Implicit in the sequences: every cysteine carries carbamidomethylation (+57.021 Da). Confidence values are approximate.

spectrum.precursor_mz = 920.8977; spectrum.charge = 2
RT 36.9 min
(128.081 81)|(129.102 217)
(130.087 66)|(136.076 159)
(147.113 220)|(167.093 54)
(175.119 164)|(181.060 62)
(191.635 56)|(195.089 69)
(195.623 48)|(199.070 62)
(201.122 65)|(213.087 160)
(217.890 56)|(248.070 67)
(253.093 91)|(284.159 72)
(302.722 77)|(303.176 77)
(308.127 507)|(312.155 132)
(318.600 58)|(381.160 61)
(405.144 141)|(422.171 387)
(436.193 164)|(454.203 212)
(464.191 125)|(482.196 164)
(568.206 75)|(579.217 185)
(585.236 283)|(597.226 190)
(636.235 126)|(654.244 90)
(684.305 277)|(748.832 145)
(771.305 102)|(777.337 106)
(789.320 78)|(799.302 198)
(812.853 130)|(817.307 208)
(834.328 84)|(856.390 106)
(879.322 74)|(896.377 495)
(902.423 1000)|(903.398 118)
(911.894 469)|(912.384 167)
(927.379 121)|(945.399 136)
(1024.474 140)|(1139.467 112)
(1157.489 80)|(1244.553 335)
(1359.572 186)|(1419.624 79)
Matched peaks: 129.102 y1-H2O | 130.087 y1-NH3 | 136.076 Imm-Y | 147.113 y1 | 167.093 internal-GH-CO | 195.089 internal-GH | 199.070 b2-H2O | 213.087 internal-PD | 253.093 internal-HD | 312.155 internal-PDV | 405.144 y3-NH3 | 422.171 y3 | 454.203 a5 | 464.191 b5-H2O | 482.196 b5 | 568.206 y4-NH3 | 579.217 b6-H2O | 585.236 y4 | 597.226 b6 | 636.235 b7-H2O | 654.244 b7 | 684.305 y5 | 748.832 y12++ | 777.337 y13++ | 799.302 b8-H2O | 812.853 y14++ | 817.307 b8 | 896.377 y7 | 911.894 parent-H2O++ | 912.384 parent-NH3++ | 927.379 b9-H2O | 945.399 b9 | 1024.474 y8 | 1139.467 b11-H2O | 1157.489 b11 | 1244.553 y10 | 1359.572 y11 | 1419.624 b13
Best hit: ESAGHDGYKPDVYN[Deamidated]CK
Est. probability: 0.95
Runners-up: none
PTMs: deamidation on N14
Chemical formula: C78H113N21O29S
Matched intensity: 67%
Cleavages seen: 12 of 15
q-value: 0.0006
Protein match: Chitin-binding type-2 domain-containing protein (ule-1, O01780)
Species: Caenorhabditis elegans
Measured neutral mass: 1839.781 Da
Order taken from the database: E1-S2, P10-D11, N14-C15

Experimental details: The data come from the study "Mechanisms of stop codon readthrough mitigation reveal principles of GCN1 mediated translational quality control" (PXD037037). The study covers Caenorhabditis elegans and Homo sapiens. Proteolytic enzyme: trypsin. Run on Q Exactive HF, fragmented with HCD.